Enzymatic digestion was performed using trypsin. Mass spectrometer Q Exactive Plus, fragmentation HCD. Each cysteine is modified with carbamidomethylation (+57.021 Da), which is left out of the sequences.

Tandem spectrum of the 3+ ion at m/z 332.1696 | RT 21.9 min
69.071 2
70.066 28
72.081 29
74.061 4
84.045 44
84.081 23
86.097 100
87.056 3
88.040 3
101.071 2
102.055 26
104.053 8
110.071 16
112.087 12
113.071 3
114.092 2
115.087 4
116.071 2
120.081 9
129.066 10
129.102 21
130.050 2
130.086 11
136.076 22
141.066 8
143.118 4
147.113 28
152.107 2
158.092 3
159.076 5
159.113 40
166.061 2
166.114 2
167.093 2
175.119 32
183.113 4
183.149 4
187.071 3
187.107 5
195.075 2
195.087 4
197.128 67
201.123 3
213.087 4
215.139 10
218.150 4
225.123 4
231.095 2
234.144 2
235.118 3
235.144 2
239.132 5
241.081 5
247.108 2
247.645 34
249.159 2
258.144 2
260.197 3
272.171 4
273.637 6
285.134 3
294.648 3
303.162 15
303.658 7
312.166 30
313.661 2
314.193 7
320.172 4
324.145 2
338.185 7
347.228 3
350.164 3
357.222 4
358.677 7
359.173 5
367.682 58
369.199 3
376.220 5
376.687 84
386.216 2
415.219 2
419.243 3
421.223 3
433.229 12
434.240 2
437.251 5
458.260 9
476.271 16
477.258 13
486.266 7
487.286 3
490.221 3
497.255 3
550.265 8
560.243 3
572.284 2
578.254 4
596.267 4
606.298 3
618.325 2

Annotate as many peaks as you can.
| m/z | ion |
|---|---|
| 175.119 | y_1+ +R |
| 166.114 | y_2++ +R |
| 247.645 | y_3++ +Y |
| 312.166 | y_4++ +E |
| 376.687 | y_5++ +E |
| 433.229 | y_6++ +L |
| 158.092 | y_1-NH3+ |
| 314.193 | y_2-NH3+ |
| 476.271 | y_3-H2O+ |
| 477.258 | y_3-NH3+ |
| 239.132 | y_3-NH3++ |
| 606.298 | y_4-NH3+ |
| 303.162 | y_4-H2O++ |
| 367.682 | y_5-H2O++ |
| 225.123 | b_2-H2O+ |
| 102.055 | a_1+ |
| 215.139 | a_2+ |
| 320.172 | internal-YR |
| 578.254 | internal-EEYR |
| 84.045 | E-H2O immonium |
| 86.097 | L/I immonium |
| 112.087 | R-NH3 immonium |
| 136.076 | Y immonium |

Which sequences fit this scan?
ELEEYRR, 0.99

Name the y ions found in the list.
y1, y2, y3, y4, y5 and y6.

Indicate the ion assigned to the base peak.
m/z: 86.097 | Ion: L/I immonium | Description: the immonium ion of leucine or isoleucine